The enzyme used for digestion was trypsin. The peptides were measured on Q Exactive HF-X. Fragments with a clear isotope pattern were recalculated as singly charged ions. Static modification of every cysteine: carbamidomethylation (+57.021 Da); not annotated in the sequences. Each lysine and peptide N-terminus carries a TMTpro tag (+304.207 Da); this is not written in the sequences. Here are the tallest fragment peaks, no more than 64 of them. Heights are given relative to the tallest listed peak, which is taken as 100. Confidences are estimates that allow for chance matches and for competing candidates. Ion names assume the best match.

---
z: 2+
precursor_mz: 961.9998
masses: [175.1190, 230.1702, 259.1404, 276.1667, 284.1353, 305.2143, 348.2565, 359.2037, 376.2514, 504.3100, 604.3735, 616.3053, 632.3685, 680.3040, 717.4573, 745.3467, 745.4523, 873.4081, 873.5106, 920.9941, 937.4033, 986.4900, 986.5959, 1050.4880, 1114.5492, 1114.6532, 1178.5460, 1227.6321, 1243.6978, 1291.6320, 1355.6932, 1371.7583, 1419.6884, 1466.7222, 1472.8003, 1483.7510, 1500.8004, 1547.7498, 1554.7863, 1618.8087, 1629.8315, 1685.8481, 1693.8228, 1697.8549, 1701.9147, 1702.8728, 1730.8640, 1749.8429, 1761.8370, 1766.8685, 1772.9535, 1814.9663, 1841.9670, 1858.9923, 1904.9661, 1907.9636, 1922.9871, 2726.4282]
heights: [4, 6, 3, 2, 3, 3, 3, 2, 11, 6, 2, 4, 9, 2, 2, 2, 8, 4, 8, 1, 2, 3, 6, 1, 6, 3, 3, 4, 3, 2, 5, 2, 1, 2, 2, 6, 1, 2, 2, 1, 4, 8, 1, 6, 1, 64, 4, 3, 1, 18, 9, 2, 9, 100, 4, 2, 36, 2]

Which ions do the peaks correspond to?
175.1190 is y1, 276.1667 is y2, 680.3040 is y5, 937.4033 is y7, 1050.4880 is y8, 1178.5460 is y9, 1291.6320 is y10, 1419.6884 is y11, 1547.7498 is y12, 376.2514 is b1, 504.3100 is b2, 632.3685 is b3, 745.4523 is b4, 873.5106 is b5, 986.5959 is b6, 1114.6532 is b7, 1243.6978 is b8, 1371.7583 is b9, 1500.8004 is b10, 259.1404 is y2-NH3, 359.2037 is y3-CH4SO, 616.3053 is y5-CH4SO, 745.3467 is y6-CH4SO, 873.4081 is y7-CH4SO, 986.4900 is y8-CH4SO, 1114.5492 is y9-CH4SO, 1227.6321 is y10-CH4SO, 1355.6932 is y11-CH4SO, 1483.7510 is y12-CH4SO, 1629.8315 is b11-H2O, 1730.8640 is b12-H2O, 348.2565 is a1, 604.3735 is a3, 717.4573 is a4, 1472.8003 is a10, 1922.9871 is parent, 305.2143 is whole tag

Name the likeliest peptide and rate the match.
#1 AQQIQIQEQEM[+15.9949]TR - high